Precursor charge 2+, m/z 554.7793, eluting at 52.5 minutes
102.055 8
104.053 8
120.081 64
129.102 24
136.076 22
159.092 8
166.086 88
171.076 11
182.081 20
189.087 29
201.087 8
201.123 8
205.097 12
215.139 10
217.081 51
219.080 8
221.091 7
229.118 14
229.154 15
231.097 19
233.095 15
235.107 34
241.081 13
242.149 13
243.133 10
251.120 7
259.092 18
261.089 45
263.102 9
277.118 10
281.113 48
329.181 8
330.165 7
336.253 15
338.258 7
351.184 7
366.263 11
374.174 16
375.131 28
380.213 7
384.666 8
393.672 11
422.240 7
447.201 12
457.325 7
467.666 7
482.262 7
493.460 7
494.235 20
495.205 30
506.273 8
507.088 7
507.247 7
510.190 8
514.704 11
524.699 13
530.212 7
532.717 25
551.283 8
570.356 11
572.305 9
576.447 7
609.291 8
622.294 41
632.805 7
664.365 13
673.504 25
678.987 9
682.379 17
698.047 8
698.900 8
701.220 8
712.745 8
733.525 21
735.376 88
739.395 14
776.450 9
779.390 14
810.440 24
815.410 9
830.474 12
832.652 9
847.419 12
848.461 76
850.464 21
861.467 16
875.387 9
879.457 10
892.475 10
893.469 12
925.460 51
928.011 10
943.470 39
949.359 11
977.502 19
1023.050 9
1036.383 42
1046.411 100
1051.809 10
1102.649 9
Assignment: MEILQGRDF (almost certain, 99%)
Modified residues: none | Monoisotopic mass: 1107.5383 Da | Precursor error: +5.2 ppm | Share of listed intensity explained: 35% | Bonds covered: 7 of 8 | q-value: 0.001 | Protein: WW domain-containing oxidoreductase (WWOX, Q9NZC7) | Position in protein: 114-122 | Species: Homo sapiens | Stretches of unproven order: G6-R7
Identified fragments:
y1 166.086
y2 281.113
y4 494.235
y5 622.294
y6 735.376
y7 848.461
y8 977.502
b2 261.089
b3 374.174
b8 943.470
y2-18 263.102
b8-18 925.460
a2 233.095
immonium E 102.055
immonium M 104.053
immonium F 120.081

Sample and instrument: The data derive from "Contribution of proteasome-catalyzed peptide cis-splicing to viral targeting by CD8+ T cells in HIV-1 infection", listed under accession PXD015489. The analysed material came from Homo sapiens. The study asks whether proteasome-catalyzed peptide cis-splicing generates HLA class I-bound HIV-1 epitopes on infected cells. HLA-I peptides were immunoprecipitated from HIV-1-infected and uninfected human cell lines (C8166 T cells and CD4.221 single HLA allele transfectants) and sequenced de novo by LC-MS/MS to find spliced viral peptides. Experimental condition: strain: C8166; material: T cell line cells; treatment: HIV-1 IIIB infection; extract: HLA class I-bound peptides (W6/32 immunoprecipitation). The spectra come from peptides that were not subjected to protease digestion. Mass spectrometer: Orbitrap Fusion Lumos.